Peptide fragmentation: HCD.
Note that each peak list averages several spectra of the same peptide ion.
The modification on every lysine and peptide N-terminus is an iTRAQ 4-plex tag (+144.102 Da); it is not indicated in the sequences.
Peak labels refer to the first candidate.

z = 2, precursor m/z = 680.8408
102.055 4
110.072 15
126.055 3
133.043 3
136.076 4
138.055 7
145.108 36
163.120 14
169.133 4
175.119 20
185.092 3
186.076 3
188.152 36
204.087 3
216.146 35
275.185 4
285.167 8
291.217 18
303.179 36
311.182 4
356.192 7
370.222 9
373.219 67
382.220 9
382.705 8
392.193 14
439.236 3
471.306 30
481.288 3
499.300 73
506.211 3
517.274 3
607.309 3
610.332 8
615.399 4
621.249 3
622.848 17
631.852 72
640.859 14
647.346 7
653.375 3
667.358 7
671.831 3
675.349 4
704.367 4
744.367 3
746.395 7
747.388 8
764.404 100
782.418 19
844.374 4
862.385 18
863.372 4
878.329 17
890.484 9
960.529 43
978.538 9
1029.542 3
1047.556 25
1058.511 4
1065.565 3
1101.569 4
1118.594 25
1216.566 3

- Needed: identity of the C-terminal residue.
  Arginine, R.

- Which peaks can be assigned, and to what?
  cleaved tag = 145.108, y1 = 175.119, SP internal = 185.092, a1 = 188.152, b1 = 216.146, a2 = 275.185, b2-H2O = 285.167, b2 = 303.179, y3-NH3 = 356.192, y3 = 373.219, b3-H2O = 382.220, y8-H3PO4++ = 382.705, a4 = 471.306, b4-H2O = 481.288, b4 = 499.300, y6-H3PO4 = 610.332, p-H3PO4++ = 631.852, b6 = 653.375, y7-H3PO4 = 667.358, p-H2O++ = 671.831, y8-H3PO4 = 764.404, y8-H2O = 844.374, y8 = 862.385, b9-H3PO4 = 890.484, y10-H3PO4 = 960.529, y11-H3PO4 = 1047.556, y10 = 1058.511

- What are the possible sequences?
  1) ASPVPGPGT(+79.97)PTR, 99%

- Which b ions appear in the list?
  b1, b2, b4 and b6.

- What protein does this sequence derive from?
  TBC1 domain family member 10B (Tbc1d10b, Q8BHL3), residues 128 to 139.

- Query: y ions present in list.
  y1, y3, y8 and y10.

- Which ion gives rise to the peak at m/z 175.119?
  You are looking at y1 at m/z 175.119, which corresponds to the last residue (R), charge 1+.